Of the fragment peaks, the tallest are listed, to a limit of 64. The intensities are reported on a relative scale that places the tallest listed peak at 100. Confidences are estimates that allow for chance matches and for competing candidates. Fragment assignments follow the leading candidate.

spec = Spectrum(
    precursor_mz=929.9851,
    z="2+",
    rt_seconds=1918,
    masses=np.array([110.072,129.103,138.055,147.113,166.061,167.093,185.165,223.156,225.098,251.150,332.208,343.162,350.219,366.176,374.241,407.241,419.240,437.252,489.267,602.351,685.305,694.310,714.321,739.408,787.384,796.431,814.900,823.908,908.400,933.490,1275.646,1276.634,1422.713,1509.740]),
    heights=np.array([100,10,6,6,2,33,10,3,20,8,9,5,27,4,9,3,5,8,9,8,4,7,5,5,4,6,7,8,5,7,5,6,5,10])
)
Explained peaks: imm H at 110.072 | y1-H2O at 129.103 | y1 at 147.113 | a2 at 185.165 | internal LH-CO at 223.156 | internal HS at 225.098 | internal LH at 251.150 | b3-H2O at 332.208 | internal LDN at 343.162 | b3 at 350.219 | y3 at 374.241 | b4-H2O at 419.240 | b4 at 437.252 | y4 at 489.267 | y5 at 602.351 | y6 at 796.431 | y14-H2O 2+ at 814.900 | y14 2+ at 823.908 | y7 at 933.490 | y11 at 1275.646 | y12 at 1422.713 | y13 at 1509.740
Putative peptide: VLHSFGEGVHH[+57.0215]LDNLK
Estimated confidence: about even
Also possible: VLHSFGEGVH[+57.0215]HLDNLK (less likely)
Localization is not certain.
Measured neutral mass: 1857.956 Da

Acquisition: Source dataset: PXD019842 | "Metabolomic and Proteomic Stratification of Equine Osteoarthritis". Derived from Equus caballus. Experimental condition: material: synovial fluid; extract: native (no depletion). Cleaved with trypsin. The instrument in this experiment was Q Exactive.